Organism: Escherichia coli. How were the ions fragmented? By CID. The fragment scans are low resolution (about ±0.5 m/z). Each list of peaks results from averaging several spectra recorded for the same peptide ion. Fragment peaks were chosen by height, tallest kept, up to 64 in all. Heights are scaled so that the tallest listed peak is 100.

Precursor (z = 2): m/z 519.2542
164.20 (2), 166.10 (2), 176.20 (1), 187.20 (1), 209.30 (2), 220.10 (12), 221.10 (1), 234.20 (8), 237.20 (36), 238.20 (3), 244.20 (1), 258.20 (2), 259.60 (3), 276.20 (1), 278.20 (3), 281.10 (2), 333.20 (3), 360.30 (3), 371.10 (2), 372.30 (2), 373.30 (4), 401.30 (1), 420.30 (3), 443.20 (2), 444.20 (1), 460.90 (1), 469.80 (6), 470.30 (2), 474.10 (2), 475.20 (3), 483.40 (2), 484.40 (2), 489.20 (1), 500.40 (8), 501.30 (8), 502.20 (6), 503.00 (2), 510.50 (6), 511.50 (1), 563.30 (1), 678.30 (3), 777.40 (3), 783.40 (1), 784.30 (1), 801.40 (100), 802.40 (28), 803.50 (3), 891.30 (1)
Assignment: VHPNDDVNK - 0.99
Calculated mass: 1036.4938 Da; Bond coverage: 5 of 8; Stretches of unproven order: P3-D5, N8-K9
Ions assigned: a2 209.30, b2-NH3 220.10, b2 237.20, y3 360.30, a4 420.30, y8 2+ 469.80, y4 475.20, b5 563.30, b6 678.30, b7 777.40, y7 801.40, y7 iso1 802.40